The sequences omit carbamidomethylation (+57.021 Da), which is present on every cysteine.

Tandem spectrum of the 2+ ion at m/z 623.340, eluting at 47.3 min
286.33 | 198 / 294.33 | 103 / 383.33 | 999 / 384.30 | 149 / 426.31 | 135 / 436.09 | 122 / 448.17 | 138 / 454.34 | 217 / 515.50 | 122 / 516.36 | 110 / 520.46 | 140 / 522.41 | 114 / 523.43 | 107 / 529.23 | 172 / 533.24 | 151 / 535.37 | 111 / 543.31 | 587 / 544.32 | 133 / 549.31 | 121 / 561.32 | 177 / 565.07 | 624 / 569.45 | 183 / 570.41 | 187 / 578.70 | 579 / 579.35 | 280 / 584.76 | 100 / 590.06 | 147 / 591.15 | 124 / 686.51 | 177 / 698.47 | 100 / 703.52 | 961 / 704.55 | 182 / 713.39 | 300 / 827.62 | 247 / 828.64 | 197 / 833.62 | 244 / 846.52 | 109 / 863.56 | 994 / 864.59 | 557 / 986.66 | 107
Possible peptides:
1. LKYQGLCPPVA (highly likely)
Elemental formula: C57H92N14O15S
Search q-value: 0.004
Neutral mass: 1244.665 Da
Peptide ends: one end was not made by the enzyme
Order not fixed by the main ion series: L1-Q4, G5-L6, P9-A11
Matched peaks:
383.33 → y4
863.56 → b7
703.52 → b6
543.31 → y5
864.59 → b7 13C
713.39 → y7
286.33 → y3
704.55 → b6 13C
686.51 → b6-17
533.24 → b4
384.30 → y4 13C
544.32 → y5 13C
846.52 → b7-17

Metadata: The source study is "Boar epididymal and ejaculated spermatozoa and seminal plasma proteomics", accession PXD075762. Sample origin: Sus scrofa domesticus. Experimental condition: strain: Pietrain; material: epididymal spermatozoa; health: mature fertile; fraction: gel band 19; extract: SDS extraction, SDS-PAGE in-gel tryptic digest. Proteins were proteolysed with trypsin. Data were collected with CID fragmentation on LTQ Orbitrap Velos. MS2 resolution: low (0.5 m/z tolerance).